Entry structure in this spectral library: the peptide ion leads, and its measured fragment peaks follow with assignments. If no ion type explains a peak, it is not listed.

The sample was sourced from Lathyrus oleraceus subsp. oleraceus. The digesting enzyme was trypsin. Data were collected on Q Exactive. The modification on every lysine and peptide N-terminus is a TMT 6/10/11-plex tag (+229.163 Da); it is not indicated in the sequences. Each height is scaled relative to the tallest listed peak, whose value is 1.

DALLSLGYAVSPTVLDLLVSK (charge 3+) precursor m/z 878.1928
136.076  0.68 [imm. Y], 173.128  0.06 [internal LS-28], 181.097  0.20 [internal PT-18], 199.108  0.13 [internal PT], 201.123  0.07 [internal LS],
230.170  0.44 [whole tag], 258.145  0.13 [internal SLG], 268.129  0.14 [internal SPT-18], 286.140  0.08 [internal SPT], 292.128  0.11 [internal GYA],
342.202  0.09 [internal LDL], 376.275  0.49 [y1], 416.234  0.20 [b2], 463.307  0.97 [y2], 526.285  0.11 [internal PTVLD],
529.318  0.50 [b3], 562.377  0.63 [y3], 642.400  0.59 [b4], 675.461  0.25 [y4], 711.425  0.35 [b5-18],
729.434  0.39 [b5], 788.541  0.14 [y5], 824.511  0.15 [b6-18], 899.537  1.00 [b7], 1034.610  0.22 [a8],
1062.605  0.31 [b8], 1133.645  0.26 [b9]
Confidence: almost certain

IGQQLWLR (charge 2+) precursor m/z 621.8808
112.087  0.04 [imm. R-17], 158.092  0.06 [y1-17], 175.119  0.32 [y1], 230.170  1.00 [whole tag], 271.176  0.08 [y2-17],
288.203  0.04 [y2], 314.146  0.07 [internal GQQ], 315.259  0.17 [a1], 343.254  0.16 [b1], 400.276  0.09 [b2],
427.231  0.06 [internal GQQL], 457.255  0.04 [y3-17], 500.340  0.03 [a3], 528.335  0.18 [b3], 628.397  0.10 [a4],
639.369  0.03 [b4-17], 656.393  0.38 [b4], 741.481  0.08 [a5], 769.477  0.24 [b5], 900.501  0.16 [y7],
927.561  0.05 [a6], 955.556  0.07 [b6], 1242.751  0.39 [p]
Confidence: almost certain

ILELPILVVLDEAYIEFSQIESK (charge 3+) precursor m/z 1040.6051
120.081  0.04 [imm. F], 136.076  0.03 [imm. Y], 183.149  0.02 [internal LP-28], 185.165  0.05 [internal LV-28], 201.087  0.02 [internal EA],
211.144  0.03 [internal LP], 213.160  0.03 [internal LV], 216.098  0.03 [internal SQ], 217.082  0.02 [internal ES], 230.170  0.23 [whole tag],
243.134  0.03 [internal LE], 245.077  0.05 [internal DE], 316.114  0.05 [internal DEA], 328.187  0.05 [internal VLD], 343.254  0.04 [b1],
358.160  0.03 [internal LDE], 376.275  0.11 [y1], 456.338  0.03 [b2], 463.308  0.19 [y2], 557.387  0.03 [a3],
585.381  0.18 [b3], 592.351  0.16 [y3], 698.464  0.58 [b4], 705.435  0.16 [y4], 795.519  0.42 [b5],
908.603  0.69 [b6], 920.522  0.09 [y6], 1021.687  1.00 [b7], 1067.591  0.05 [y7], 1120.753  0.47 [b8],
1196.636  0.08 [y8]
Confidence: almost certain

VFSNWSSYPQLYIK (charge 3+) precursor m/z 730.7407
120.081  0.13 [imm. F], 136.076  0.90 [imm. Y], 159.092  0.54 [imm. W], 214.155  0.04 [internal QL-28], 226.119  0.74 [internal PQ],
230.170  0.72 [whole tag], 242.150  0.05 [internal QL], 301.244  0.19 [a1], 329.239  0.34 [b1], 339.203  0.26 [internal PQL],
376.276  0.83 [y1], 448.313  0.03 [a2], 476.307  0.34 [b2], 489.360  0.75 [y2], 502.268  0.05 [internal YPQL],
535.345  0.04 [a3], 545.329  0.04 [b3-18], 563.339  0.29 [b3], 649.387  0.20 [a4], 652.423  0.73 [y3],
659.371  0.11 [b4-18], 677.382  1.00 [b4], 765.507  0.44 [y4], 835.466  0.22 [a5], 863.461  0.23 [b5],
876.537  0.11 [y5-17], 893.567  0.07 [y5], 932.488  0.12 [b6-18], 950.493  0.21 [b6], 990.617  0.23 [y6],
1009.533  0.12 [a7], 1019.515  0.49 [b7-18], 1037.523  0.15 [b7], 1182.581  0.04 [b8-18]
Confidence: almost certain